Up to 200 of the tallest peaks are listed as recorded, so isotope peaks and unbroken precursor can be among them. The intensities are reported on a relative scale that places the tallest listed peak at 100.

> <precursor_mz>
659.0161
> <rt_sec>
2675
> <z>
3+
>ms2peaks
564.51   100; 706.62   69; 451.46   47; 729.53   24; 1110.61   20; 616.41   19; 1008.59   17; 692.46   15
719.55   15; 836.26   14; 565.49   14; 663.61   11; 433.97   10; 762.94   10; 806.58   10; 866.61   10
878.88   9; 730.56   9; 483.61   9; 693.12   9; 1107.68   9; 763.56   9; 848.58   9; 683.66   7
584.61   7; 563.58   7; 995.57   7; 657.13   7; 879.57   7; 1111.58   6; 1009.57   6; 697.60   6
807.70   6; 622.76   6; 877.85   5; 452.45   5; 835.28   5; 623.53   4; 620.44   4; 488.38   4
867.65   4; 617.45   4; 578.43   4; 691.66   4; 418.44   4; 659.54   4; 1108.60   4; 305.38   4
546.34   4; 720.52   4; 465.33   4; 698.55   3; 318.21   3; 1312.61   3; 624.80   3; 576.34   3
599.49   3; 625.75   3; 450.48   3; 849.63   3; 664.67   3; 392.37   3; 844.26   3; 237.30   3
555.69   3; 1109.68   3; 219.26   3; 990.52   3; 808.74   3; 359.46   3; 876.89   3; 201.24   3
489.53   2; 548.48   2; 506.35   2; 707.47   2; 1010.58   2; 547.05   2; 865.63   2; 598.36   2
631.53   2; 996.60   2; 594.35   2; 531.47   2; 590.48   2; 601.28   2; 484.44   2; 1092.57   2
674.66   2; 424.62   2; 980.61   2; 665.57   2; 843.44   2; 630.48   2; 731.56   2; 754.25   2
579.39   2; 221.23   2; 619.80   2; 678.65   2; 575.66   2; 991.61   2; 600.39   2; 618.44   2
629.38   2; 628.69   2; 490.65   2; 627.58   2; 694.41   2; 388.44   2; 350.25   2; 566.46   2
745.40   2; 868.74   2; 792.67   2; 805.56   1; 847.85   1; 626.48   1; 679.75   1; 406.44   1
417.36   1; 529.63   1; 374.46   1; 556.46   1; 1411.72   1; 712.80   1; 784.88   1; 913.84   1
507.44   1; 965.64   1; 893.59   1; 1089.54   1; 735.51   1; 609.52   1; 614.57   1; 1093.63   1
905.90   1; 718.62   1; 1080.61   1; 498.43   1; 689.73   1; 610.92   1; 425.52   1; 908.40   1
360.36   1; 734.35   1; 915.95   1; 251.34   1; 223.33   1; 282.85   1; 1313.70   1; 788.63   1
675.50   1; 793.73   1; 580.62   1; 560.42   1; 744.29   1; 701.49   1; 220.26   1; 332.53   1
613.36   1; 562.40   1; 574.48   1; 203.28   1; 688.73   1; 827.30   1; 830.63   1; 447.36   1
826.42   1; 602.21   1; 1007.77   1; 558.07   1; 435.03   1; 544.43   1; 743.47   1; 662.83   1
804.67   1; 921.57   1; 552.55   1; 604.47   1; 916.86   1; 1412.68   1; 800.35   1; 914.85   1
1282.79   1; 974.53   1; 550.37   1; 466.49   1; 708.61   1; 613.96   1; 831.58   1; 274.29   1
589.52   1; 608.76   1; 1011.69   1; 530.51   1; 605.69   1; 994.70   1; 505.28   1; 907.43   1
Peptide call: (itraq8)-SNNVEM(ox)DW(ox)VLK(itraq8)
ID confidence: 0.75
What each peak is:
  564.51 y2
  706.62 b9^2
  451.46 y1
  1110.61 b7
  719.55 b4
  565.49 y2 iso1
  663.61 y3
  762.94 b10^2
  848.58 b5
  995.57 b6
  1111.58 b7 iso1
  452.45 y1 iso1
  620.44 b3
  488.38 b2-18
  720.52 b4 iso1
  1312.61 b8
  849.63 b5 iso1
  664.67 y3 iso1
  392.37 b1
  506.35 b2
  865.63 y4
  996.60 b6 iso1
  1313.70 b8 iso1

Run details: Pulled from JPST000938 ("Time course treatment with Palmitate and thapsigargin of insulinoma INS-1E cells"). The sample is from Rattus rattus. Experimental condition: material: INS-1E insulinoma cells; strain: INS-1E. The peptides come from proteins digested with trypsin. For these measurements the instrument was LTQ Orbitrap Velos and fragmentation was done by CID. Expect fragment mass errors of up to 0.5 m/z.